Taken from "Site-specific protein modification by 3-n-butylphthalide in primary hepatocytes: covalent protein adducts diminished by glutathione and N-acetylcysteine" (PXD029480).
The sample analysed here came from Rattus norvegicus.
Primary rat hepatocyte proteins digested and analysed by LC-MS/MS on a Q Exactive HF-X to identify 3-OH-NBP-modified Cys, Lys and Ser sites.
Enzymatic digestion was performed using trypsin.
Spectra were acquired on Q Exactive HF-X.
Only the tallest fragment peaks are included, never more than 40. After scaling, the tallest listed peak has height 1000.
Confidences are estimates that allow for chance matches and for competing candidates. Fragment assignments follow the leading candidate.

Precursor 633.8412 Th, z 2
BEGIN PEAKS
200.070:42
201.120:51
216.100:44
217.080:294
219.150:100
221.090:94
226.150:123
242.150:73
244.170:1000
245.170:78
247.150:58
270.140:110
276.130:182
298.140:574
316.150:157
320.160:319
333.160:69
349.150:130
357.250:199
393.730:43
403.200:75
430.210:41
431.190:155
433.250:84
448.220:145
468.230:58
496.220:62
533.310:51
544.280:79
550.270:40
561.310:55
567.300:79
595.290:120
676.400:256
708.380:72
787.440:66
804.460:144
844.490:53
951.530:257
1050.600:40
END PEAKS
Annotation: 357.25 = y3 +IPK; 676.40 = y6 +GYV; 804.46 = y7 +Q; 951.53 = y8 +F; 1050.60 = y9 +V; 217.08 = b2 +DT; 316.15 = b3 +V; 787.44 = y7-NH3; 298.14 = b3-H2O; 221.09 = internal-GY; 320.16 = internal-GYV; 349.15 = internal-QGY; 448.22 = internal-QGYV; 496.22 = internal-FQGY
Top hit: DTVFQGYVIPK [confident]
Modified residues: none
Elemental formula: C60H91N13O17
Explained intensity: 48%
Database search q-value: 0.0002